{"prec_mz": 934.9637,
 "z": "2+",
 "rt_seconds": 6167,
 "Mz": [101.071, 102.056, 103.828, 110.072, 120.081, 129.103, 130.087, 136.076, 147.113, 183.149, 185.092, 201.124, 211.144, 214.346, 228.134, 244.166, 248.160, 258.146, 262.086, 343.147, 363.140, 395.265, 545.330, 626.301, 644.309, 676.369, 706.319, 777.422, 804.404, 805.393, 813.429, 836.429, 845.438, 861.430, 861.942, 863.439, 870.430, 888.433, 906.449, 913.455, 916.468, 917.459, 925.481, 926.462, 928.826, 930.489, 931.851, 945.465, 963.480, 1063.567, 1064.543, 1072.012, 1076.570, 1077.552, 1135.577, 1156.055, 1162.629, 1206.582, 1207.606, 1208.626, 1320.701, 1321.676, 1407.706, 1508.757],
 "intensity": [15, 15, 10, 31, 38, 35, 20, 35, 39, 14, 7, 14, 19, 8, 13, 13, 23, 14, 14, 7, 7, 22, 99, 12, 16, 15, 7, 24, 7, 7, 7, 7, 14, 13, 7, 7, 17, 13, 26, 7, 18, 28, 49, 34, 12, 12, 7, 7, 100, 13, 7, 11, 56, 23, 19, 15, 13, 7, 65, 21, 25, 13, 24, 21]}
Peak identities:
147.113 y1
248.160 y2
545.330 y5
676.369 y6
777.422 y7
1076.570 y10
1207.606 y11
1320.701 y12
1407.706 y13
1508.757 y14
262.086 b3
906.449 b9
963.480 b10
129.103 y1-H2O
130.087 y1-NH3
343.147 b4-H2O
644.309 b7-H2O
888.433 b9-H2O
945.465 b10-H2O
926.462 prec-NH3^2
185.092 int. PS
201.124 int. VT
102.056 immonium E
Sequences that fit:
#1 ACSVTSLMLGETMPSITK, 99%
PTMs: none | Molecular formula: C78H137N19O27S3 | Theoretical neutral mass: 1867.9093 Da | Explained intensity: 53% | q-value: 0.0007 | Protein: Methylmalonate-semialdehyde/malonate-semialdehyde dehydrogenase [acylating], mitochondrial (Aldh6a1, Q9EQ20) | Location: 148-165 | Organism: Mus musculus | Measured neutral mass: 1867.913 Da

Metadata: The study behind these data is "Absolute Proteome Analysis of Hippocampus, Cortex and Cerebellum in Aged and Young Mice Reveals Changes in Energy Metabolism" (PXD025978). The sample originates from Mus musculus. The sample: strain: C57BL/10J; extract: SDS lysate, MED FASP LysC and trypsin digest. The proteins had been digested by trypsin. Instrument: Q Exactive HF; fragmentation: HCD.